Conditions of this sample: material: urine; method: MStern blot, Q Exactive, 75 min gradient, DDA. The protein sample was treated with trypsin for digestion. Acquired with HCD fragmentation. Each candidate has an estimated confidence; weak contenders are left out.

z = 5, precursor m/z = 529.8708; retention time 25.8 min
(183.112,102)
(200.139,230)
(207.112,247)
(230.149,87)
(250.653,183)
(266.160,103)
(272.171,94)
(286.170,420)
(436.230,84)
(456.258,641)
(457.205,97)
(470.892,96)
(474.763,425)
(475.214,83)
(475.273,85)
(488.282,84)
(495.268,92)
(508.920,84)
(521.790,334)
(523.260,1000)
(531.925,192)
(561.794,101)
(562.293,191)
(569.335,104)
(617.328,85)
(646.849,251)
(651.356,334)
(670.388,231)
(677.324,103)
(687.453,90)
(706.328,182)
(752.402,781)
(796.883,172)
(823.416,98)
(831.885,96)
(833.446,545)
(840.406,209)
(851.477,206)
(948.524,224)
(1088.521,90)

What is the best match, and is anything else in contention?
  HKVYAC(cam)EVTHQGLSSPVTKSFNR - confident, 99%

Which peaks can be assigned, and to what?
523.260 [y_4+], 752.402 [y_6+], 474.763 [y_8++], 651.356 [y_5+], 646.849 [y_12++], 948.524 [y_8+], 840.406 [b_15-H2O++], 851.477 [y_7+], 796.883 [b_14-H2O++], 266.160 [b_2+], 677.324 [b_11++], 561.794 [y_10++], 470.892 [b_12+++], 1088.521 [b_9+], 230.149 [internal TK], 436.230 [y_3+]

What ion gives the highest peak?
The ion y_4+ gives the peak at m/z 523.260; it corresponds to the last 4 residues (SFNR), charge 1+.

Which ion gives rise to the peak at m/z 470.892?
Peak m/z 470.892 -> b_12+++: the first 12 residues (HKVYACEVTHQG), charge 3+.